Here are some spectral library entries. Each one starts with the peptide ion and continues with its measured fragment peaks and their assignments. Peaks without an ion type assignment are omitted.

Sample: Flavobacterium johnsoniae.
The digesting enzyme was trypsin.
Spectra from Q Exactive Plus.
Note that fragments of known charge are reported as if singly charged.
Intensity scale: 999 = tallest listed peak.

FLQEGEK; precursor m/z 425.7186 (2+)
BEGIN PEAKS
1) 84.045 [104] = imm E-H2O
2) 84.081 [277] = imm K-NH3
3) 86.097 [398] = imm L/I
4) 101.071 [34] = imm Q
5) 120.081 [999] = imm F
6) 129.102 [174] = y1-H2O+
7) 130.086 [94] = y1-NH3+
8) 147.112 [172] = y1+
9) 233.164 [447] = a2+
10) 261.159 [51] = b2+
11) 333.176 [76] = y3+
12) 462.219 [65] = y4+
13) 572.266 [79] = y5-H2O+
14) 573.252 [199] = y5-NH3+
15) 590.275 [179] = y5+
16) 703.360 [127] = y6+
END PEAKS
Confidence in the match: 99%

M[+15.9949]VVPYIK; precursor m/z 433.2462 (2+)
BEGIN PEAKS
1) 70.066 [141] = imm P
2) 72.081 [416] = imm V
3) 84.081 [421] = imm K-NH3
4) 86.097 [999] = imm L/I
5) 129.102 [557] = y1-H2O+
6) 130.086 [472] = y1-NH3+
7) 136.076 [198] = imm Y
8) 147.113 [703] = y1+
9) 219.116 [530] = a2+
10) 247.111 [244] = b2+
11) 260.196 [266] = y2+
12) 282.180 [263] = b3-CH4SO+
13) 346.178 [222] = b3+
14) 360.191 [89] = int. VPY
15) 374.206 [94] = int. PYI
16) 423.257 [76] = y3+
17) 520.312 [746] = y4+
18) 619.379 [238] = y5+
END PEAKS
Confidence in the match: 99%

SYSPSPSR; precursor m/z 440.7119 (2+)
BEGIN PEAKS
1) 70.066 [200] = imm P
2) 136.076 [249] = imm Y
3) 157.097 [66] = int. SP-CO
4) 167.081 [41] = int. SP-H2O
5) 175.119 [78] = y1+
6) 185.092 [171] = int. SP
7) 223.108 [999] = a2+
8) 251.102 [317] = b2+
9) 306.659 [140] = y6-H2O++
10) 315.662 [40] = y6++
11) 342.177 [38] = y3-NH3+
12) 359.202 [110] = y3+
13) 446.236 [155] = y4+
14) 543.290 [907] = y5+
15) 630.317 [695] = y6+
END PEAKS
Confidence in the match: 99%

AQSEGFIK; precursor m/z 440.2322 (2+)
BEGIN PEAKS
1) 84.045 [42] = imm E-H2O
2) 84.081 [54] = imm K-NH3
3) 86.097 [111] = imm L/I
4) 101.071 [25] = imm Q
5) 102.055 [31] = imm E
6) 120.081 [70] = imm F
7) 129.102 [116] = y1-H2O+
8) 130.086 [96] = y1-NH3+
9) 147.113 [248] = y1+
10) 172.108 [45] = a2+
11) 177.102 [11] = int. GF-CO
12) 183.076 [470] = b2-NH3+
13) 187.071 [18] = int. EG
14) 189.087 [12] = int. SE-CO
15) 199.071 [25] = int. SE-H2O
16) 200.103 [368] = b2+
17) 205.097 [24] = int. GF
18) 217.081 [62] = int. SE
19) 242.185 [30] = y2-H2O+
20) 260.196 [257] = y2+
21) 270.109 [14] = b3-NH3+
22) 274.103 [120] = int. SEG
23) 287.134 [28] = b3+
24) 318.180 [20] = int. GFI
25) 334.140 [39] = int. EGF
26) 340.685 [14] = y6++
27) 407.264 [43] = y3+
28) 421.171 [191] = int. SEGF
29) 464.286 [240] = y4+
30) 575.318 [25] = y5-H2O+
31) 593.328 [91] = y5+
32) 662.348 [16] = y6-H2O+
33) 680.360 [999] = y6+
34) 790.407 [203] = y7-H2O+
35) 791.392 [240] = y7-NH3+
END PEAKS
Confidence in the match: 99%